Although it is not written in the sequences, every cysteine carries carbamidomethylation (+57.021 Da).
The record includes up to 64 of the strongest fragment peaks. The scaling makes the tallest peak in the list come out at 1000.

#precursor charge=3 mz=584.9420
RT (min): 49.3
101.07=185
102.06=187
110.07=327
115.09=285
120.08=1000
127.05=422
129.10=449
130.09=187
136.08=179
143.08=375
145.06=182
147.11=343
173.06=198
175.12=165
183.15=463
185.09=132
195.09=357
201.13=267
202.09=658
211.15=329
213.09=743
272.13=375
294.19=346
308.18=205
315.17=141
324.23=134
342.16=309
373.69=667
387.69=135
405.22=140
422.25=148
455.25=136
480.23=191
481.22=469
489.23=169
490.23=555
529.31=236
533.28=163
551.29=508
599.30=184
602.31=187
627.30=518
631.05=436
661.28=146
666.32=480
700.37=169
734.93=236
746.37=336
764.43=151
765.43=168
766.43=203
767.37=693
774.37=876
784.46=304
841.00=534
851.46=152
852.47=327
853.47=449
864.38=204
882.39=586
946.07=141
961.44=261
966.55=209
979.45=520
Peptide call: GDIGHFFPDTDEQFK (almost certain, 99%)
Chemical formula: C80H109N19O26
Mass error: +14.3 ppm
Matched intensity: 59%
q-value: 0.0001
Observed mass: 1751.804 Da
Assignments: immonium Q at 101.07, immonium E at 102.06, immonium H at 110.07, immonium F at 120.08, y1-H2O at 129.10, y1-NH3 at 130.09, a2 at 145.06, y1 at 147.11, b2 at 173.06, internal PD-CO at 185.09, internal GH at 195.09, internal PD at 213.09, y2 at 294.19, internal IGH at 308.18, internal GHF at 342.16, b7++ at 387.69, y3-NH3 at 405.22, y3 at 422.25, internal IGHF at 455.25, b5 at 480.23, y8-H2O++ at 481.22, internal GHFF at 489.23, y8++ at 490.23, y4-H2O at 533.28, y4 at 551.29, a6 at 599.30, b6 at 627.30, y5 at 666.32, a7 at 746.37, y6 at 767.37, b7 at 774.37, y7-H2O at 864.38, y7 at 882.39, y8-H2O at 961.44, y8 at 979.45

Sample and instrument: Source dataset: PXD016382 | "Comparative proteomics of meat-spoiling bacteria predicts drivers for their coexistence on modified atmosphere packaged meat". Experimental condition: material: bacterial cells; medium: meat simulation medium; time: exponential growth phase. Digestion enzyme: trypsin. Instrument: Q Exactive HF-X (fragmentation by HCD).